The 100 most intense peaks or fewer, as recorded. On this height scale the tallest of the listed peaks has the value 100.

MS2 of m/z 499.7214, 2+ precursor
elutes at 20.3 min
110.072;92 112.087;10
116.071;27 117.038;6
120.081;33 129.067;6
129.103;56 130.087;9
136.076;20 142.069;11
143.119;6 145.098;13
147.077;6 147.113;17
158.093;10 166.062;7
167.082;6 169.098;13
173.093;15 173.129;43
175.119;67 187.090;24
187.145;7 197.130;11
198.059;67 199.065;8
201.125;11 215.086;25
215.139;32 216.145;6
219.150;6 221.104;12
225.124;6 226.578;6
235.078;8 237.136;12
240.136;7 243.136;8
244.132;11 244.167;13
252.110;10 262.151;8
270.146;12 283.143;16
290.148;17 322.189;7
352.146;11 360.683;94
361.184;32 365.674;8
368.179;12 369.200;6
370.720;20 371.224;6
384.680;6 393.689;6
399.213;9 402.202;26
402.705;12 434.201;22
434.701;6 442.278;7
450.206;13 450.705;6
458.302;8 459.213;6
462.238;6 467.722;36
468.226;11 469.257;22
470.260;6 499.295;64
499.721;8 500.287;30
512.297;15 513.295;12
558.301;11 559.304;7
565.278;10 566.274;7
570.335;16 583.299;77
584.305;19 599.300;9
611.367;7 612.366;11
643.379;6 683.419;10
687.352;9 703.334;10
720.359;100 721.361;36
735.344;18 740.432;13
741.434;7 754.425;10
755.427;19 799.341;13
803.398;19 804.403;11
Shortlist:
* MM(ox)HNFFR | 0.90
* M(ox)MHNFFR | 0.10
Modifications: oxidation on M2
Elemental formula: C44H63N13O10S2
Precursor error: +2.0 ppm
Intensity explained: 45%
Cleavages seen: 6 of 6
Precursor neutral mass: 997.428 Da
Peak annotations, taking the likeliest candidate: 175.119 [y1], 322.189 [y2], 469.257 [y3], 583.299 [y4], 720.359 [y5], 360.683 [y5^2], 434.201 [y6^2], 158.093 [y1-NH3], 566.274 [y4-NH3], 703.334 [y5-NH3], 803.398 [y6-CH4SO], 402.202 [y6-CH4SO^2], 215.086 [b2-CH4SO], 352.146 [b3-CH4SO], 467.722 [precursor-CH4SO^2], 499.721 [precursor^2], 110.072 [imm. H], 112.087 [imm. R-NH3], 120.081 [imm. F], 361.184 [y5^2 13C], 402.705 [y6-CH4SO^2 13C], 434.701 [y6^2 13C], 468.226 [precursor-CH4SO^2 13C], 470.260 [y3 13C], 584.305 [y4 13C], 721.361 [y5 13C], 804.403 [y6-CH4SO 13C]

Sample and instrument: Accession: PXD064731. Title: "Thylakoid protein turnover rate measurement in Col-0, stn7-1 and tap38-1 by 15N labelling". This sample is of Arabidopsis thaliana origin. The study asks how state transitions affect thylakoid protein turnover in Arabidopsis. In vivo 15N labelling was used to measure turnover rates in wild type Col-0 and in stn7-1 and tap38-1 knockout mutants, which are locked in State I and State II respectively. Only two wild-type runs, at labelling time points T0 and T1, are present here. Sample conditions: strain: Col-0; genotype: wild type; treatment: 15N metabolic labelling. Digest: trypsin. The fragmentation method was HCD, and the measurements were made on Orbitrap Exploris 240.